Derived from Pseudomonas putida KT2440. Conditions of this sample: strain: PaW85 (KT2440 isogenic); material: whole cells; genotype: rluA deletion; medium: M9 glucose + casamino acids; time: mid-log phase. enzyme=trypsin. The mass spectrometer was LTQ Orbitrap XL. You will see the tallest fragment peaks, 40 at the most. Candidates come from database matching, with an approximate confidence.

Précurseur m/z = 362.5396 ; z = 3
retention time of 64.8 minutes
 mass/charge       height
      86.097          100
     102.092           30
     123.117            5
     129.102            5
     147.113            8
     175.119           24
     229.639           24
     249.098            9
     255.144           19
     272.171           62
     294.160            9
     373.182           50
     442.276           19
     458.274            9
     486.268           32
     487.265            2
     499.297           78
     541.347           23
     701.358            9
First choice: TRDITGGLPR [0.99]
Elemental formula: C45H80N16O15
Calculated monoisotopic mass: 1084.5989 Da
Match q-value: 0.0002
From protein: DNA-directed RNA polymerase subunit beta' (rpoC, Q88QP1)
Position in protein: 1131-1140
Taxon: Pseudomonas putida
Observed mass: 1084.597 Da
What each peak is: y1 at 175.12; y2 at 272.17; y4 at 442.28; y5 at 499.30; b3 at 373.18; b4 at 486.27; b5^2+ at 294.16; b7 at 701.36; y2-NH3 at 255.14; a4 at 458.27; immonium L/I at 86.10